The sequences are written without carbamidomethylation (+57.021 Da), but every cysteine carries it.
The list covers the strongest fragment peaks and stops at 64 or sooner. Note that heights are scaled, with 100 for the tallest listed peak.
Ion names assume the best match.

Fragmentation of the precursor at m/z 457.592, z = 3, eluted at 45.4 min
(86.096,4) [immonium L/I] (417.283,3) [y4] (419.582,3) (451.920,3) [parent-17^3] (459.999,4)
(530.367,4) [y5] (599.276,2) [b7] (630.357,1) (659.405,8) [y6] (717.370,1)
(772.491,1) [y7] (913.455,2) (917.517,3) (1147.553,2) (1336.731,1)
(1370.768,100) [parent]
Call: NPSTGAAIEIAAKK
ID confidence: fairly high
Modifications: none
Intensity explained: 88%
Bond coverage: 4 of 13
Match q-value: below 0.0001

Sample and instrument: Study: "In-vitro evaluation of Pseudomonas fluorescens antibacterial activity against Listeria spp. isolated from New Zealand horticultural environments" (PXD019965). The sample was sourced from Pseudomonas fluorescens. Sample details: material: cells; medium: BHI broth; time: 24 h growth; extract: whole-cell lysate, tryptic digest. The protease used was trypsin. For these measurements the instrument was TripleTOF 6600.